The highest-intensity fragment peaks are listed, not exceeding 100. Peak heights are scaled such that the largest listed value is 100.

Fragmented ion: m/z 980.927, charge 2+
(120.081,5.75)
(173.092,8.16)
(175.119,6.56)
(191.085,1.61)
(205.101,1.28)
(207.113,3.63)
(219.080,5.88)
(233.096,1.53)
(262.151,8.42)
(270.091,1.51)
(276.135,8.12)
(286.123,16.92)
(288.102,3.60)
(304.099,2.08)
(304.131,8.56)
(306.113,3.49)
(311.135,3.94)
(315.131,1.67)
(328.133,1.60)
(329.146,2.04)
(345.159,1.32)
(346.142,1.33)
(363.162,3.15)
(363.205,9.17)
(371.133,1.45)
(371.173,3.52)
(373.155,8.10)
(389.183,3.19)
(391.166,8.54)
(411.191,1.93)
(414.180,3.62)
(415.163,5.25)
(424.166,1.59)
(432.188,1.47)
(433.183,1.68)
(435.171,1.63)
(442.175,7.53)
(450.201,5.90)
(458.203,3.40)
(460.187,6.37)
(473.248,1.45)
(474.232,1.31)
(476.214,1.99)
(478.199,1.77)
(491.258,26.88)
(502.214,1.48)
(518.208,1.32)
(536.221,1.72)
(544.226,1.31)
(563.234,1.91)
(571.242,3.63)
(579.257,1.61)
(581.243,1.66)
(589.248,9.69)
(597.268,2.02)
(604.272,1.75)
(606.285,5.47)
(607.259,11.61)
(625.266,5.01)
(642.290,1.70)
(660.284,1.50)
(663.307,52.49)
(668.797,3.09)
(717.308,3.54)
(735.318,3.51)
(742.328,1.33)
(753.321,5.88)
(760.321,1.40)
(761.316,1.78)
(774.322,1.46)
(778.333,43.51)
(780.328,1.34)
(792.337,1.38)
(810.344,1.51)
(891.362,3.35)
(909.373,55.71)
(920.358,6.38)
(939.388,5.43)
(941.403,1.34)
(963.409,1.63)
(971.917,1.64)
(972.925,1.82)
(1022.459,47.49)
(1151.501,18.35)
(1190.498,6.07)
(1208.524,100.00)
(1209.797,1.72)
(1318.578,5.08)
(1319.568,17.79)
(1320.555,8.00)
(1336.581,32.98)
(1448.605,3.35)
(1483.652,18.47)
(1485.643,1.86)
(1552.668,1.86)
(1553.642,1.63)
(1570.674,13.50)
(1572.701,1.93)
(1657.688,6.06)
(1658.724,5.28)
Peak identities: 175.119: y1 | 262.151: y2 | 491.258: y4 | 606.285: y5 | 663.307: y6 | 778.333: y7 | 909.373: y8 | 1022.459: y9 | 1151.501: y10 | 1208.524: y11 | 1336.581: y12 | 668.797: y12²⁺ | 1483.652: y13 | 742.328: y13²⁺ | 1570.674: y14 | 173.092: b2 | 304.131: b3 | 391.166: b4 | 478.199: b5 | 625.266: b6 | 753.321: b7 | 810.344: b8 | 939.388: b9 | 473.248: y4-H2O | 474.232: y4-NH3 | 760.321: y7-H2O | 891.362: y8-H2O | 1318.578: y12-H2O | 660.284: y12-NH3²⁺ | 1552.668: y14-H2O | 1553.642: y14-NH3 | 286.123: b3-H2O | 373.155: b4-H2O | 460.187: b5-H2O | 607.259: b6-H2O | 735.318: b7-H2O | 792.337: b8-H2O | 276.135: a3 | 450.201: a5 | 597.268: a6 | 971.917: prec-H2O²⁺ | 191.085: int. MS-CO | 205.101: int. TM-CO | 219.080: int. MS | 233.096: int. TM | 288.102: int. MSS-H2O | 304.099: int. MDG | 306.113: int. MSS | 315.131: int. QGE | 120.081: F immonium
Best candidate: ATMSSFQGELMDGDQTSR (firm, 99%)
Mods: none | Chemical formula: C78H125N23O32S2 | Backbone bonds with an ion: 15 of 17 | Protein match: E3 ubiquitin-protein ligase RNF34 (RNF34, Q969K3) | Residues: 188-205 | Measured neutral mass: 1959.839 Da | Order taken from the database: A1-T2, Q15-T16

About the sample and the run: Species of origin: Homo sapiens. Fragmented by HCD.